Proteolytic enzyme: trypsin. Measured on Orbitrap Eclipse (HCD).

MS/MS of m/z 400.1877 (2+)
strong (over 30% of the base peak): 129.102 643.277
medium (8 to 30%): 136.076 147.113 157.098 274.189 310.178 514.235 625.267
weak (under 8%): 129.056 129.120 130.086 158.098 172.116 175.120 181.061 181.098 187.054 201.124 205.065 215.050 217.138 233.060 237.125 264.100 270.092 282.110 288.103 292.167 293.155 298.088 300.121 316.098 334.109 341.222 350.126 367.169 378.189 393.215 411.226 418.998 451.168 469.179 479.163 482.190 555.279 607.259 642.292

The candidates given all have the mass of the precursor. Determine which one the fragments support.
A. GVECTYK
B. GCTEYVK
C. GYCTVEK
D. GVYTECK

A, i.e. GVECTYK. Match counts for b and y ions: 6 for A, 1 for B, 1 for C and 3 for D.

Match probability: 0.99
Fragment annotation:
y1	147.113
y2	310.178
y3	411.226
y4	514.235
y5	643.277
b2	157.098
y1-NH3	130.086
y2-H2O	292.167
y2-NH3	293.155
y3-H2O	393.215
y5-H2O	625.267
a2	129.102
CT-H2O internal	187.054
CT internal	205.065
EC-H2O internal	215.050
EC internal	233.060
ECT-H2O internal	316.098
ECT internal	334.109
Y immonium	136.076